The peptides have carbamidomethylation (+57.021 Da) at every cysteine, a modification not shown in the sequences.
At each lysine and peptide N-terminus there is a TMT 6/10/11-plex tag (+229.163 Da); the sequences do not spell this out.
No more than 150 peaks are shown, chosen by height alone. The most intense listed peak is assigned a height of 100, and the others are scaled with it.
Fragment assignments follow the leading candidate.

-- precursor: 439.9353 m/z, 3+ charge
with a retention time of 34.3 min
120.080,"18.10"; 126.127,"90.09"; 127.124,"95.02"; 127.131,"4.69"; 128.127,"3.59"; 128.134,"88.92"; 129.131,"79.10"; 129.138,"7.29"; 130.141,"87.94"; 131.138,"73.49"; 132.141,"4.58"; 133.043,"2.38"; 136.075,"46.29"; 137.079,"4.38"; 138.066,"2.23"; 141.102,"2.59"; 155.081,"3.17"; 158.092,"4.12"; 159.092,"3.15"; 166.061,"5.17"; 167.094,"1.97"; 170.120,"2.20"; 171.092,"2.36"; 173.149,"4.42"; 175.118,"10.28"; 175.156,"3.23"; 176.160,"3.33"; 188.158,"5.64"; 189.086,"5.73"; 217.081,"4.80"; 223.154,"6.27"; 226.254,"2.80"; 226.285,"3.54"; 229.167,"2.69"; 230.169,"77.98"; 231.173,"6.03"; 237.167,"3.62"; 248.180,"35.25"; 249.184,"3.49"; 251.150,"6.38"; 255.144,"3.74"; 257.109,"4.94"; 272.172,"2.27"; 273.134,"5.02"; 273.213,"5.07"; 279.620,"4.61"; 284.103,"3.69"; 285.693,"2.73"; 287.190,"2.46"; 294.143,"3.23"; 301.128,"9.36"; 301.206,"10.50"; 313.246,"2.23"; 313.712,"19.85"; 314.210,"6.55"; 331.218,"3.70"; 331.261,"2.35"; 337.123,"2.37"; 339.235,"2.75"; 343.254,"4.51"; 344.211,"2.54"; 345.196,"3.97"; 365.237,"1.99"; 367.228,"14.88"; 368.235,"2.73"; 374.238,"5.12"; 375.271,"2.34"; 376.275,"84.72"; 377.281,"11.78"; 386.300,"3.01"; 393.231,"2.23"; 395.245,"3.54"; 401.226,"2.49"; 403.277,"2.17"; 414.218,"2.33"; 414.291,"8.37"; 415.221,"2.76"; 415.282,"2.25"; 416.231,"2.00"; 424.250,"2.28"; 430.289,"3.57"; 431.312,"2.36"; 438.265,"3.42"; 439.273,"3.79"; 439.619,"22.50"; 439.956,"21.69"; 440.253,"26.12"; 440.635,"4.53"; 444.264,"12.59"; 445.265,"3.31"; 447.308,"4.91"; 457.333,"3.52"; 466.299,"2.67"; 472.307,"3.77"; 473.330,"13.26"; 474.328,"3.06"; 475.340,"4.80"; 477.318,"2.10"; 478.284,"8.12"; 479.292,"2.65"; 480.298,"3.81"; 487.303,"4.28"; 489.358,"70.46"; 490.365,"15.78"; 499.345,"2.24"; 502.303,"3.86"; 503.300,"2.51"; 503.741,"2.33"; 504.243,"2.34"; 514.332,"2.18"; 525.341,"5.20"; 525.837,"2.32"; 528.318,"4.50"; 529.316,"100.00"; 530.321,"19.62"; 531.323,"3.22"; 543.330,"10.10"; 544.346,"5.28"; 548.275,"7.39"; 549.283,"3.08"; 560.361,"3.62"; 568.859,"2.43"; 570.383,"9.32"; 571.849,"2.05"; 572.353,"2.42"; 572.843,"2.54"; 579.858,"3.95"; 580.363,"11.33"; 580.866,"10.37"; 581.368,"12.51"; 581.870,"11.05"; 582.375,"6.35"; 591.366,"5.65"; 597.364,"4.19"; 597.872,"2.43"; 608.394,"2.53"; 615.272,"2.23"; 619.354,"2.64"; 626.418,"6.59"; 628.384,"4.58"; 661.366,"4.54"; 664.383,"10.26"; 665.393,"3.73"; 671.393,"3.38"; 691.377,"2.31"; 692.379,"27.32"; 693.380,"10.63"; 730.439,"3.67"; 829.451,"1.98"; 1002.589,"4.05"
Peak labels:
- 376.275: y1 +K
- 489.358: y2 +L
- 626.418: y3 +H
- 313.712: y3²⁺
- 395.245: y4²⁺ +Y
- 301.206: b1 +A
- 414.291: b2 +I
- 529.316: b3 +D
- 692.379: b4 +Y
- 415.221: b5²⁺ +H
- 273.213: a1
- 386.300: a2
- 664.383: a4
- 223.154: internal-HL-CO
- 251.150: internal-HL
- 273.134: internal-YH-CO
- 301.128: internal-YH
- 136.075: Y immonium
- 230.169: whole tag
- 126.127: reporter
- 127.124: reporter
- 127.131: reporter
- 128.127: reporter
- 128.134: reporter
- 129.131: reporter
- 129.138: reporter
- 130.141: reporter
- 131.138: reporter
- 132.141: reporter 13C
- 137.079: Y immonium 13C
- 231.173: whole tag 13C
- 377.281: y1 13C
- 490.365: y2 13C
- 530.321: b3 13C
- 531.323: b3 13C2
- 665.393: a4 13C
- 693.380: b4 13C
Peptide: AIDYHLK
Confidence: 98%
Not ruled out: none close
PTMs: only the fixed ones
Theoretical neutral mass: 1316.7858 Da
Precursor error: -1.3 ppm
Share of listed intensity explained: 66%
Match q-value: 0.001
Protein match: G-protein-signaling modulator 2 (GPSM2, P81274)
Protein positions: 301-307
Taxon: Homo sapiens

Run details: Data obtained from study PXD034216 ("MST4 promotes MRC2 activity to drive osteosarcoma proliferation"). The analysed material came from Homo sapiens. The sample: strain: SaOS-2; material: osteosarcoma cells; tmt mix: MST4 overexpression and empty vector control, three replicates each. Proteins were digested with trypsin. Acquisition details: instrument Orbitrap Fusion, fragmentation HCD.